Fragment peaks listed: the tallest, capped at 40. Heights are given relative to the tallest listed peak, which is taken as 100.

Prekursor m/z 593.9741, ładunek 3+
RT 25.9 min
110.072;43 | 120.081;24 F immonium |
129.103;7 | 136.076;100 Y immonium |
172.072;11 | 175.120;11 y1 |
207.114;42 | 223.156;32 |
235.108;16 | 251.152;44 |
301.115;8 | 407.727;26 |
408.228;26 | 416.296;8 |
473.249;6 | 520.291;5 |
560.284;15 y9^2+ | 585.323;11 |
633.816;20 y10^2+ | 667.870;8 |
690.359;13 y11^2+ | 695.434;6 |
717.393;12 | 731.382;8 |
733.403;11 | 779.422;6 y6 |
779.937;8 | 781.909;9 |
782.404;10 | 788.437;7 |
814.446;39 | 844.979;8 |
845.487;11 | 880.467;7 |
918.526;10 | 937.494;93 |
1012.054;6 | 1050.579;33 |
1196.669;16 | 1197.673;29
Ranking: {"EGTLIFPQDAVYDRR": "90%"}
Mods: none
Theoretical neutral mass: 1778.8951 Da
Precursor mass error: +3.0 ppm
Source protein: Metallo-beta-lactamase superfamily (DEACI_0210, A0A8S0WKT2)
Residues: 197-211
Organism: Acididesulfobacillus acetoxydans
Order not fixed by the main ion series: E1-L4, P7-D9, A10-R14
Probable co-eluting peptide: HLGFFLGGPSR (2+, m/z 594.32): b2 251.152, y5 473.249, y7 733.403, y8 880.467, y9 937.494, y10 1050.579

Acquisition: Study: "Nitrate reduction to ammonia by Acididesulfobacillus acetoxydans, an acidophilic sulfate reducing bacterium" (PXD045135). Sample from Acididesulfobacillus acetoxydans. Conditions of this sample: strain: DSM 29876; material: cells; medium: anoxic basal medium with glycerol and yeast extract; time: mid-exponential phase; treatment: nitrate as electron acceptor (20 mM nitrate). The protein sample was treated with trypsin for digestion. Fragmentation was carried out by HCD, with Orbitrap Exploris 480 as the instrument.